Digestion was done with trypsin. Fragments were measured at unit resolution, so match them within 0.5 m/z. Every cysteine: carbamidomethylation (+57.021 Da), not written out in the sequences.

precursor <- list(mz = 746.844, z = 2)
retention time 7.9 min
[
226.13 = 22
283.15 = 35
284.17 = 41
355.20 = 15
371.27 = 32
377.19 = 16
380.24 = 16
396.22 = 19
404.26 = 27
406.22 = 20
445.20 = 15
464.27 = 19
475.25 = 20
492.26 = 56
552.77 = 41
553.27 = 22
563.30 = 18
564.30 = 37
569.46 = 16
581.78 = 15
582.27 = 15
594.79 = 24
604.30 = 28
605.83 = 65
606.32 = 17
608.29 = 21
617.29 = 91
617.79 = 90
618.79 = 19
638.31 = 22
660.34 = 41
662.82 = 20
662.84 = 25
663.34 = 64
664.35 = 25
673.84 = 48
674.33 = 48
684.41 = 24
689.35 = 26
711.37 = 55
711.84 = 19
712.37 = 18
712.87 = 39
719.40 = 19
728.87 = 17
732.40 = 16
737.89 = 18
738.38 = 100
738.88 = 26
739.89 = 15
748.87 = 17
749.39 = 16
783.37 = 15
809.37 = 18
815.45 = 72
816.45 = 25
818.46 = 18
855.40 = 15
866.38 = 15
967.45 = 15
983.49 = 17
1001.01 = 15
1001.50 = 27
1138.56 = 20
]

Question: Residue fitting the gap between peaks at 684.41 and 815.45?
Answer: The gap amounts to 131.04; the matching residue is methionine (M) at residue mass 131.04.

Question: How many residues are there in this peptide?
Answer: A total of 14 residues.

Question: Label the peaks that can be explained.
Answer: 684.41 (y6) | 815.45 (y7) | 1001.50 (y9) | 1138.56 (y10) | 662.84 (y12++) | 711.37 (y13++) | 284.17 (b3) | 355.20 (b4) | 492.26 (b5) | 563.30 (b6) | 809.37 (b8) | 866.38 (b9) | 967.45 (b10) | 552.77 (b11++) | 617.29 (b12++) | 673.84 (b13++) | 983.49 (y9-H2O) | 660.34 (b7-H2O) | 464.27 (a5) | 737.89 (precursor-H2O++) | 816.45 (y7 M+1)

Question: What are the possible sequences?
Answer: {"APDAHADMGTHEIK": "confident"}

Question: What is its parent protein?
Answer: Alpha-mannosidase (AMS1, P22855), residues 924 to 937.

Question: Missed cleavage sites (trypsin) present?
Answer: None.

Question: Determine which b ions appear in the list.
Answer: b3, b4, b5, b6, b8, b9, b10, b11, b12 and b13.

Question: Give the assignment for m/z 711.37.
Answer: Ion: y13++. m/z: 711.37. Corresponds to the last 13 residues (PDAHADMGTHEIK), charge 2+.